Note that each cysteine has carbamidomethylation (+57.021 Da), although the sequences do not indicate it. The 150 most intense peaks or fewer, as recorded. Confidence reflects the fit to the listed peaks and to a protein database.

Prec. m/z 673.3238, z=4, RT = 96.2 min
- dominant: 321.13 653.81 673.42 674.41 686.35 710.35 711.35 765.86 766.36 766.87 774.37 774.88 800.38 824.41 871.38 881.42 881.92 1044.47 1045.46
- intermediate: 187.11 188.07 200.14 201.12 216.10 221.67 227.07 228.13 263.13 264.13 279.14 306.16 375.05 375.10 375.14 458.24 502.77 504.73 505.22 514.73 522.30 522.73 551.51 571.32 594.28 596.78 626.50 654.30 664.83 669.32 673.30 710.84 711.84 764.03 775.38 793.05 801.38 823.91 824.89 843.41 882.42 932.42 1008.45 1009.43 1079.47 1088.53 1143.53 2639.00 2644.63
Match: VRDSLDNEDVQLNLAHCYLEMR
Estimated probability: 99%
Modified residues: only the fixed ones | Elemental formula: C112H180N34O39S2 | Precursor error: +2.7 ppm | Cleavages seen: 14 of 21 | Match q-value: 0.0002 | Source protein: RNA polymerase-associated protein CTR9 (CTR9, P89105) | Residues: 724-745 | Protein's organism: Saccharomyces cerevisiae | Precursor neutral mass: 2689.266 Da | Order not fixed by the main ion series: V1-S4, C17-E20, M21-R22
Explained peaks:
- 200.14: internal VQ-CO
- 201.12: internal SL
- 228.13: internal VQ
- 306.16: y2
- 458.24: b4
- 504.73: y7++
- 522.73: b9++
- 571.32: b5
- 596.78: y9++
- 653.81: y10++
- 669.32: b6-NH3
- 686.35: b6
- 710.35: y11++
- 765.86: y12-NH3++
- 766.36: y12-NH3++ isotope
- 766.87: y12-NH3++ 2nd isotope
- 774.37: y12++
- 774.88: y12++ isotope
- 775.38: y12++ 2nd isotope
- 800.38: b7
- 801.38: b7 isotope
- 823.91: y13++
- 871.38: y6
- 881.42: y14++
- 881.92: y14++ isotope
- 882.42: y14++ 2nd isotope
- 1008.45: y7
- 1044.47: b9
- 1079.47: y8
- 1143.53: b10

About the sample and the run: Sample: Saccharomyces cerevisiae. The sample: treatment: anti-FLAG pull-down (bait Xrn1-FLAG); extract: SDS-PAGE in-gel tryptic digest. Digested with trypsin. The instrument was Q Exactive, and the fragmentation method was HCD.